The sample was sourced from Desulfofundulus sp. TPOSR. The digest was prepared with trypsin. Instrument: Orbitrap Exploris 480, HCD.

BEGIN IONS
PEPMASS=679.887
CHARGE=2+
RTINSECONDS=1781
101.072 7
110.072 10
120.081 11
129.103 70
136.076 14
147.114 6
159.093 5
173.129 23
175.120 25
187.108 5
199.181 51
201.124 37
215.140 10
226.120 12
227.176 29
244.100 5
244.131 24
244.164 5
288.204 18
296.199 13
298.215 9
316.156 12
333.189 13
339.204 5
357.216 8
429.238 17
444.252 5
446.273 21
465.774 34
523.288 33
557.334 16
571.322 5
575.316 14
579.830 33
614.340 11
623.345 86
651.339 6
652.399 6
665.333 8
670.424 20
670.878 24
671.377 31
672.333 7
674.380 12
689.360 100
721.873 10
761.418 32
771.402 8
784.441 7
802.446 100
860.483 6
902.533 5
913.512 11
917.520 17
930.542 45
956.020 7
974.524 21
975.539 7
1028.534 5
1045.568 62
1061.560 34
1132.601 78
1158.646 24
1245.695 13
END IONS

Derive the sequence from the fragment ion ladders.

The 2+ precursor at m/z 679.887 corresponds to a neutral mass of 1357.759 Da.

Series: y; read from: C-terminus; start: water plus a proton (19.018):
y1 175.120: +156.102 = R
y2 288.204: +113.084 = L/I
y(n) 674.380: +386.176 = unidentified residues
y(n) 761.418: +87.038 = S
y(n) 860.483: +99.065 = V
y(n) 917.520: +57.037 = G
y(n) 974.524: +57.004 = G
y(n) 1061.560: +87.036 = S
y(n) 1132.601: +71.041 = A
y(n) 1245.695: +113.094 = L/I
Interval from the last y ion to the full peptide (MH+): 113.07 = L/I

b ladder, starting at 1.007 for a proton, read from the N-terminus:
b2 227.176: +226.169 = maybe L/I + L/I
b3 298.215: +71.039 = A

These steps get as far as LLASGGVS[gap 386.176]LR, leaving the gaps open. Any L could be I.

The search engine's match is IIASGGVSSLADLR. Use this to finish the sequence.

SLAD accounts for the 386.176 gap (calc. 386.180).
The peptide's calculated mass is 1357.757 Da.

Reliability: 0.99
Fragment ions: 623.35 = y13++; 1132.60 = y12; 199.18 = a2; 1061.56 = y11; 761.42 = y7; 671.38 = prec-NH3++; 227.18 = b2; 175.12 = y1; 244.13 = int. GVS; 670.88 = prec-H2O++; 974.52 = y10; 288.20 = y2; 917.52 = y9; 1245.70 = y13; 674.38 = y6; 226.12 = int. GVS-H2O; 614.34 = y13-H2O++; 298.22 = b3; 860.48 = y8